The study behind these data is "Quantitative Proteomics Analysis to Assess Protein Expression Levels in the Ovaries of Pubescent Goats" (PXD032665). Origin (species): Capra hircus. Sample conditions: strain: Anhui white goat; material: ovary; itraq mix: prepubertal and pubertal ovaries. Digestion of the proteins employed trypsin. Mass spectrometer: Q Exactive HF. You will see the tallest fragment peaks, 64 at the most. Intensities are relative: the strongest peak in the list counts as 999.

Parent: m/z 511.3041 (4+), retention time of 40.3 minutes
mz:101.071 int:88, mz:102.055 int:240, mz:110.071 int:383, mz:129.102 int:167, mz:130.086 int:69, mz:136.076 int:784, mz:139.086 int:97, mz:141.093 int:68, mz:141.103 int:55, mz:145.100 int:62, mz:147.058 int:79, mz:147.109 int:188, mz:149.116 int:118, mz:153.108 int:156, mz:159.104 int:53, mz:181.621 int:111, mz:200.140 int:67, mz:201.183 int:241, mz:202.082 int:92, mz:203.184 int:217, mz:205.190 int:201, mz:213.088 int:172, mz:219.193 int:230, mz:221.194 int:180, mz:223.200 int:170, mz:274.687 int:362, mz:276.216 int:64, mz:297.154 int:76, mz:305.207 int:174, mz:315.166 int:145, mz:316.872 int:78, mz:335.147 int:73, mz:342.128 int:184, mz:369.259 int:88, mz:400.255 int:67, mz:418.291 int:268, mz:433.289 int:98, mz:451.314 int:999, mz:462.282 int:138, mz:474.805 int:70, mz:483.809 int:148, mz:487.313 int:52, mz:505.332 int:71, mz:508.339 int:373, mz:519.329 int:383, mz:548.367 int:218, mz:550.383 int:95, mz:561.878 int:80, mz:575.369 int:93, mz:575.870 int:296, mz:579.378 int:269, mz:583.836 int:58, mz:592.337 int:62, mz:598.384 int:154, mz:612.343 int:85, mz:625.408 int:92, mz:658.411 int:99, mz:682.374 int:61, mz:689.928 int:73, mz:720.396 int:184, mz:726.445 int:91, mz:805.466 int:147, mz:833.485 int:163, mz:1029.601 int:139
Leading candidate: (+304.21)-LC(+71.04)QIPVHGASLPK(+304.21), 0.90
Elemental formula: C78[13C]14H156N24[15N]2O23S
Calculated monoisotopic mass: 2041.1968 Da
Intensity explained: 29%
Observed mass: 2041.187 Da
Residues whose order the peaks leave open: P5-V6, A9-L11
Explained peaks:
mz:101.071 int:88 (imm(Q)), mz:102.055 int:240 (none), mz:110.071 int:383 (imm(H)), mz:129.102 int:167 (none), mz:130.086 int:69 (none), mz:136.076 int:784 (none), mz:139.086 int:97 (none), mz:141.093 int:68 (none), mz:141.103 int:55 (none), mz:145.100 int:62 (none), mz:147.058 int:79 (none), mz:147.109 int:188 (none), mz:149.116 int:118 (none), mz:153.108 int:156 (none), mz:159.104 int:53 (none), mz:181.621 int:111 (none), mz:200.140 int:67 (none), mz:201.183 int:241 (none), mz:202.082 int:92 (none), mz:203.184 int:217 (none), mz:205.190 int:201 (none), mz:213.088 int:172 (none), mz:219.193 int:230 (none), mz:221.194 int:180 (none), mz:223.200 int:170 (none), mz:274.687 int:362 (y2 2+), mz:276.216 int:64 (none), mz:297.154 int:76 (none), mz:305.207 int:174 (none), mz:315.166 int:145 (none), mz:316.872 int:78 (none), mz:335.147 int:73 (none), mz:342.128 int:184 (none), mz:369.259 int:88 (none), mz:400.255 int:67 (none), mz:418.291 int:268 (b1), mz:433.289 int:98 (none), mz:451.314 int:999 (y1), mz:462.282 int:138 (none), mz:474.805 int:70 (none), mz:483.809 int:148 (none), mz:487.313 int:52 (none), mz:505.332 int:71 (none), mz:508.339 int:373 (none), mz:519.329 int:383 (none), mz:548.367 int:218 (y2), mz:550.383 int:95 (none), mz:561.878 int:80 (none), mz:575.369 int:93 (none), mz:575.870 int:296 (none), mz:579.378 int:269 (none), mz:583.836 int:58 (b7 2+), mz:592.337 int:62 (b2), mz:598.384 int:154 (none), mz:612.343 int:85 (b8 2+), mz:625.408 int:92 (none), mz:658.411 int:99 (none), mz:682.374 int:61 (b10-H2O 2+), mz:689.928 int:73 (none), mz:720.396 int:184 (b3), mz:726.445 int:91 (none), mz:805.466 int:147 (none), mz:833.485 int:163 (b4), mz:1029.601 int:139 (b6)